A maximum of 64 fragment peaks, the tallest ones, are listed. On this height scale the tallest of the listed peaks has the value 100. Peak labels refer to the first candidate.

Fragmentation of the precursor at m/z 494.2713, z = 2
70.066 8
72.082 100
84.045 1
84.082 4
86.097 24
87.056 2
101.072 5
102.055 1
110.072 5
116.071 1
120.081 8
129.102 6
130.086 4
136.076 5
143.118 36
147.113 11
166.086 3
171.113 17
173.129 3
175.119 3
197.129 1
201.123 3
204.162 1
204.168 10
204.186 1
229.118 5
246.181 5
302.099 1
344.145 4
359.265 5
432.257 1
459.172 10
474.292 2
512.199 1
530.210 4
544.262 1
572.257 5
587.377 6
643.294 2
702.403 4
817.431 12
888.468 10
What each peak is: 72.082 = imm(V); 84.082 = imm(K-NH3); 86.097 = imm(L/I); 129.102 = y1-H2O; 130.086 = y1-NH3; 143.118 = a2; 147.113 = y1; 171.113 = b2; 201.123 = int DL-CO; 229.118 = int DL; 246.181 = y2; 302.099 = int ADD; 344.145 = int DDL; 359.265 = y3; 459.172 = int DDLD; 474.292 = y4; 587.377 = y5; 702.403 = y6; 817.431 = y7; 888.468 = y8
Top candidate: VADDLDLVK, probability 99%
Formula: C43H74N10O16 | Precursor mass error: -0.4 ppm | Explained intensity: 79% | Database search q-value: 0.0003 | Precursor neutral mass: 986.528 Da

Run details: Protein digestion was performed with trypsin. Measurements were performed with Q Exactive as the instrument.